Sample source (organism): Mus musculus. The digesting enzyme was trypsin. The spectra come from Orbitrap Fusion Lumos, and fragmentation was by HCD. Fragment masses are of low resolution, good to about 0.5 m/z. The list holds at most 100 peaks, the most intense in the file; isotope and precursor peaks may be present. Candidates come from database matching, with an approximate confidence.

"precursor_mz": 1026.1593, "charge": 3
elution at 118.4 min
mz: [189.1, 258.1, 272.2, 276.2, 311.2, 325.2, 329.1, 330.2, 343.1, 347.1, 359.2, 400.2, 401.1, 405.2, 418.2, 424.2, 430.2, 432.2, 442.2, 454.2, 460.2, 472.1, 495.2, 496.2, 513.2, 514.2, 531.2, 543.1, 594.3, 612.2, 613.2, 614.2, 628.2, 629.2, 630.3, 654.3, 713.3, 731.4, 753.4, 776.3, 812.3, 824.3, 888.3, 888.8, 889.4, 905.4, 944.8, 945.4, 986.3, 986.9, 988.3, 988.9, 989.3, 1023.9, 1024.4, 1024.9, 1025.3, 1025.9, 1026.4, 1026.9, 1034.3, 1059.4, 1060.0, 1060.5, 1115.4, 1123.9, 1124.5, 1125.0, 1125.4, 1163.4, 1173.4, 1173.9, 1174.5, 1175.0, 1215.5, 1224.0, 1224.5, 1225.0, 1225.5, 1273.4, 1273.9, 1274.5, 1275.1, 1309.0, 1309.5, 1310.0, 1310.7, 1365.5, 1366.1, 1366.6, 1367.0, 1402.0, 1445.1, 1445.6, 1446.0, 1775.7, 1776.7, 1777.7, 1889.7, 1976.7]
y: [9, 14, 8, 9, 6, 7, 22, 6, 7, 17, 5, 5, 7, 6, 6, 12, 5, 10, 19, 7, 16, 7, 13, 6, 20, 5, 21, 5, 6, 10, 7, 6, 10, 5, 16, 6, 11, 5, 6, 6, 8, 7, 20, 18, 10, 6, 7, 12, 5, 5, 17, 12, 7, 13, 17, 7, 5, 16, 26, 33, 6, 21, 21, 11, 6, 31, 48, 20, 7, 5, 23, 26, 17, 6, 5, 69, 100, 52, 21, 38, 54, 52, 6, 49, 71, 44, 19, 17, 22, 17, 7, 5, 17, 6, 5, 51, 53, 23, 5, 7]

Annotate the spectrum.
405.2 y3 +EEK, 776.3 y6 +ELE, 905.4 y7 +E, 1034.3 y8 +E, 1163.4 y9 +E, 1775.7 y14, 888.8 y14 2+, 944.8 y15 2+ +L, 988.3 y16 2+ +S, 1023.9 y17 2+ +A, 1059.4 y18 2+ +A, 1124.5 y19 2+ +E, 1173.9 y20 2+ +V, 1224.5 y21 2+ +T, 1273.9 y22 2+ +V, 1309.5 y23 2+ +A, 1366.1 y24 2+ +L, 1445.1 y26 2+ +SA, 189.1 b2 +TS, 347.1 b4 +SA, 460.2 b5 +L, 531.2 b6 +A, 731.4 b8 +VT, 1274.5 y10-NH3, 329.1 b4-H2O, 442.2 b5-H2O, 513.2 b6-H2O, 612.2 b7-H2O, 713.3 b8-H2O, 812.3 b9-H2O, 432.2 a5, 258.1 b3-H2O or y2-H2O, 276.2 y2 or b3, 630.3 b7 or y5-NH3, 514.2 b6-H2O isotope, 1776.7 y14 isotope

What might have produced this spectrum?
TSSALAVTVEAASLPEEEKEEEELEEEK
Est. probability: 0.99
Other contenders: none found